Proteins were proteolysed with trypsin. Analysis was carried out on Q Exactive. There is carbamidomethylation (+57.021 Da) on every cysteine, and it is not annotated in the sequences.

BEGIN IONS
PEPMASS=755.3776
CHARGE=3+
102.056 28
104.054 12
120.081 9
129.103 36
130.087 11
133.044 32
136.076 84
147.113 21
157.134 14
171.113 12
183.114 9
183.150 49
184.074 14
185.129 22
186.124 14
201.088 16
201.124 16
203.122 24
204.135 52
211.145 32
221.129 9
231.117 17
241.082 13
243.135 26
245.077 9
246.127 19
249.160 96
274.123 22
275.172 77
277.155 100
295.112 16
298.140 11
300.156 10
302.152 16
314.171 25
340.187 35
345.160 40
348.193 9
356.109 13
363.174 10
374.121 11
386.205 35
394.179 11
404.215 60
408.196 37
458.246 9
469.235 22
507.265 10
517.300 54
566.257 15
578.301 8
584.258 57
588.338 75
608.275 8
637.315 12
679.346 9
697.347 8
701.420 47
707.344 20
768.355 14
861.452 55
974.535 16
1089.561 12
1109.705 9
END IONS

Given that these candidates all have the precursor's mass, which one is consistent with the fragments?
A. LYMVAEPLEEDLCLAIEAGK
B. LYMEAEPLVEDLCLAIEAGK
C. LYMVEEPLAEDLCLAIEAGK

A (LYMVAEPLEEDLCLAIEAGK).

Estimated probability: 99%
Fragment matches:
147.113	y1
204.135	y2
275.172	y3
404.215	y4
517.300	y5
588.338	y6
701.420	y7
861.452	y8
974.535	y9
1089.561	y10
277.155	b2
408.196	b3
507.265	b4
578.301	b5
707.344	b6
129.103	y1-H2O
130.087	y1-NH3
186.124	y2-H2O
386.205	y4-H2O
249.160	a2
679.346	a6
157.134	int(LA-CO)
171.113	int(VA)
183.150	int(PL-CO)
185.129	int(LA)
201.088	int(AE)
203.122	int(MV-CO)
211.145	int(PL)
231.117	int(MV)
243.135	int(LE)
245.077	int(ED)
246.127	int(LC-CO)
274.123	int(LC)
295.112	int(YM)
298.140	int(AEP)
300.156	int(VAE)
302.152	int(MVA)
314.171	int(AIE)
340.187	int(EPL)
345.160	int(CLA)
356.109	int(EED-H2O)
374.121	int(EED)
394.179	int(YMV)
458.246	int(LCLA)
584.258	int(PLEED)
102.056	E immonium
104.054	M immonium
133.044	C(cam) immonium
136.076	Y immonium